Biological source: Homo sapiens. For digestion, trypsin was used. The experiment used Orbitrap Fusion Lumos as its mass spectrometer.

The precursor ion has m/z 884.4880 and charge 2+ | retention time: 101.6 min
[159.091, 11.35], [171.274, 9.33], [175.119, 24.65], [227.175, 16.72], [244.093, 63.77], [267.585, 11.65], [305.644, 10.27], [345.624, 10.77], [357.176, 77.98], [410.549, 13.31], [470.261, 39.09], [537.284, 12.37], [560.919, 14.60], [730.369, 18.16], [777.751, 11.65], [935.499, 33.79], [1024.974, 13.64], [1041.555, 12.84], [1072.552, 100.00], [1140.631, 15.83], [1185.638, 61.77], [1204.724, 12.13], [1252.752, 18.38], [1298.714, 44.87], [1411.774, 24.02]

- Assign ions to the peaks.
  m/z 175.119: y1
m/z 227.175: internal LL
m/z 244.093: b2
m/z 357.176: b3
m/z 470.261: b4
m/z 935.499: y7
m/z 1072.552: y8
m/z 1185.638: y9
m/z 1298.714: y10

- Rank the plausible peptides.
  DQLLLLHNQLLYER
ID confidence: 99%

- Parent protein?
  Hamartin (TSC1, Q92574), residues 693 to 706.

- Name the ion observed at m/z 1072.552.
  Ion: y8. m/z: 1072.552. Corresponds to the last 8 residues (HNQLLYER), charge 1+.

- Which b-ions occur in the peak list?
  b2, b3 and b4.

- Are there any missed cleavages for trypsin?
  No, none.